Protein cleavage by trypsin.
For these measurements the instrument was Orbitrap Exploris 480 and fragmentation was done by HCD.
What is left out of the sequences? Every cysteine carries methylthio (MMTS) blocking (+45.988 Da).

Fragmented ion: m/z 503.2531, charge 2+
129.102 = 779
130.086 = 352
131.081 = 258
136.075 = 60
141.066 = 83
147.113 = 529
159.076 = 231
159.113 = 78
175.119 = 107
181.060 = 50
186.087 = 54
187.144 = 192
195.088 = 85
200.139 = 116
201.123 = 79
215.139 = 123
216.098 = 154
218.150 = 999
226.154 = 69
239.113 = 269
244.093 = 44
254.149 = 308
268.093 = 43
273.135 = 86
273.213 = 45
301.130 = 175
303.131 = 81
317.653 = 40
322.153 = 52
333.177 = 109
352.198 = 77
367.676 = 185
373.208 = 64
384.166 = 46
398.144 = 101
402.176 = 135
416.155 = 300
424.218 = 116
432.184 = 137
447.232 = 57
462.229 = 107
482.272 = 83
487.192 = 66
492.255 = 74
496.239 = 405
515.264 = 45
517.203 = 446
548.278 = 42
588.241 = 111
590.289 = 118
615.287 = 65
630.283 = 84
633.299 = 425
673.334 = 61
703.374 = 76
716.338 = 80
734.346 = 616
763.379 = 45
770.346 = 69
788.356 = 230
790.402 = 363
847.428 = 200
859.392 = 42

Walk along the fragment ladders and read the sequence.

The neutral mass is 1004.492 Da for the 2+ precursor at m/z 503.2531.

y series, read from the C-terminus, starting from water plus a proton (19.018):
y1 147.113: +128.095 = K
y2 218.150: +71.037 = A
y3 333.177: +115.027 = D
y4 496.239: +163.062 = Y
y5 633.299: +137.060 = H
y6 734.346: +101.047 = T
y7 847.428: +113.082 = L/I
Interval from the last y ion to the full peptide (MH+): 158.07 = a gap that fits A + S, or G + T (order open)

With a proton (1.007) as the starting point, the b ladder from the N-terminus reads:
b2 159.076: +158.069 = a gap that fits A + S, or G + T (order open)
b4 373.208: +214.132 = a gap that fits L/I + T (order open)
b6 673.334: +300.126 = a gap that fits H + Y, or N + W (order open)
b7 788.356: +115.022 = D
b8 859.392: +71.036 = A
The gap from the last b ion to the whole peptide (MH+, less water) is 128.10, which corresponds to K

The steps fix <gap 158.069>LTHYDAK, where a mass stands for residues that they leave open. L is written for L/I.

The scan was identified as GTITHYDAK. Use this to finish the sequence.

- GT: calculated 158.069, observed 158.069
The peptide's calculated mass is 1004.493 Da.

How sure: 0.99
Fragment matches:
129.102	y1-18
130.086	y1-17
131.081	a2
136.075	immonium Y
141.066	b2-18
147.113	y1
159.076	b2
187.144	internal TI-28
200.139	y2-18
201.123	y2-17
215.139	internal TI
218.150	y2
239.113	internal TH
254.149	b3-18
273.135	internal HY-28
301.130	internal HY
333.177	y3
352.198	internal ITH
367.676	y6^2
373.208	b4
384.166	internal THY-18
402.176	internal THY
416.155	internal HYD
424.218	y7^2
487.192	internal HYDA
492.255	b5-18
496.239	y4
515.264	internal ITHY
517.203	internal THYD
615.287	y5-18
633.299	y5
673.334	b6
716.338	y6-18
734.346	y6
770.346	b7-18
788.356	b7
847.428	y7
859.392	b8